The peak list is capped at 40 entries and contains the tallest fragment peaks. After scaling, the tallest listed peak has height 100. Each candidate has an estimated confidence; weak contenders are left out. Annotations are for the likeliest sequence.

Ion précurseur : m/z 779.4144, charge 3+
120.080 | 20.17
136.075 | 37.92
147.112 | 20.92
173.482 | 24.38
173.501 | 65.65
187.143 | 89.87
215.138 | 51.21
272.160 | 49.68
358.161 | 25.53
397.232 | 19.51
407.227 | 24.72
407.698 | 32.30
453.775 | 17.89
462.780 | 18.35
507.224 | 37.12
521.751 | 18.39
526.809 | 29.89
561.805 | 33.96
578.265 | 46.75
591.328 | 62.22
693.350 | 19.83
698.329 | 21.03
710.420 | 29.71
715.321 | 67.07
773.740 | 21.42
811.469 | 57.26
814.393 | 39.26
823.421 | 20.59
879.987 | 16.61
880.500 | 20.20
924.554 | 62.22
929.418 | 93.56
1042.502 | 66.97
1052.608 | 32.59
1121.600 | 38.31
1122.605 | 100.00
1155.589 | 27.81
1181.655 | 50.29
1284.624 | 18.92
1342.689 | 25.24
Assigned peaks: 147.112: y1; 507.224: y4; 578.265: y5; 715.321: y6; 358.161: y6++; 814.393: y7; 407.698: y7++; 929.418: y8; 1042.502: y9; 521.751: y9++; 1155.589: y10; 1284.624: y11; 710.420: b6; 811.469: b7; 924.554: b8; 462.780: b8++; 1052.608: b9; 526.809: b9++; 1181.655: b10; 591.328: b10++; 879.987: b15++; 698.329: y12-NH3++; 397.232: b7-H2O++; 453.775: b8-H2O++; 773.740: parent-NH3+++; 187.143: int TL-CO; 215.138: int TL
Peptide: LRLPTETLQELLDVHAAC[Carbamidomethyl]EK, 99%
Intensity explained: 69%; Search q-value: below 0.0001; Precursor neutral mass: 2335.221 Da; Order taken from the database: L1-E6, A17-E19

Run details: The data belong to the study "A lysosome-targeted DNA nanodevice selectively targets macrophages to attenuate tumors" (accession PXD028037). In terms of species, the sample is from Mus musculus. Cells lysed in 4% sodium deoxycholate, reduced with DTT, alkylated with iodoacetamide, trypsin digested overnight, SDC removed by TFA precipitation, desalted on Oasis HLB µElution plate; LC-MS/MS on Orbitrap Fusion Lumos. Peptides were produced with trypsin as the protease. The mass spectrometer used was Orbitrap Fusion Lumos, with HCD as the fragmentation method.